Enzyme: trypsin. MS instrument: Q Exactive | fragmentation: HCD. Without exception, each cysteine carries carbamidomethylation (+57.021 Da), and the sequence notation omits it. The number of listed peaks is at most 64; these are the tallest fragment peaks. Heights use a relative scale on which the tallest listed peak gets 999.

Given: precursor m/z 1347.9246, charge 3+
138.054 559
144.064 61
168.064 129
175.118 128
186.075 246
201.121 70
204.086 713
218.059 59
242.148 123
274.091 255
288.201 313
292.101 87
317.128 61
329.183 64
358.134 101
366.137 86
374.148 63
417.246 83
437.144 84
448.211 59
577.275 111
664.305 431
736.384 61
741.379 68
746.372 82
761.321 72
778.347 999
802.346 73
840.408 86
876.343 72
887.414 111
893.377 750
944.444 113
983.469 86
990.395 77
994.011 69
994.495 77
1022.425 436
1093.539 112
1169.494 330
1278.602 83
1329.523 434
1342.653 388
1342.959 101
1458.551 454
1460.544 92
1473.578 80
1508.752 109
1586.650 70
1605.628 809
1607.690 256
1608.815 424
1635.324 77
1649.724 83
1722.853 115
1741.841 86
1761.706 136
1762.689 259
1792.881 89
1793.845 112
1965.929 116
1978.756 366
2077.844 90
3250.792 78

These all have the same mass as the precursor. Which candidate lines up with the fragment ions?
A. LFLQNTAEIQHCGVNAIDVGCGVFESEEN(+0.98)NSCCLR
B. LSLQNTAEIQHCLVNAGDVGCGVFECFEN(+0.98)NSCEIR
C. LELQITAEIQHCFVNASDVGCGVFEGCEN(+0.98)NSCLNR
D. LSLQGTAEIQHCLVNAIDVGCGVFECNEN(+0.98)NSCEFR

LSLQNTAEIQHCLVNAGDVGCGVFECFEN(+0.98)NSCEIR (B).

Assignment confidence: 0.95
Fragment matches: 175.118 [y1], 201.121 [b2], 218.059 [internal GC], 242.148 [internal LQ], 288.201 [y2], 317.128 [internal VGC], 329.183 [internal SLQ], 358.134 [internal NAGD], 374.148 [internal VGCG], 417.246 [y3], 437.144 [internal FEC], 577.275 [y4], 664.305 [y5], 746.372 [b13-NH3^2], 761.321 [y6-NH3], 778.347 [y6], 840.408 [b8-NH3], 876.343 [y7-NH3], 893.377 [y7], 1022.425 [y8], 1169.494 [y9], 1329.523 [y10], 1458.551 [y11], 1508.752 [b13], 1605.628 [y12], 1761.706 [y14], 1792.881 [b16], 1978.756 [y16], 2077.844 [y17]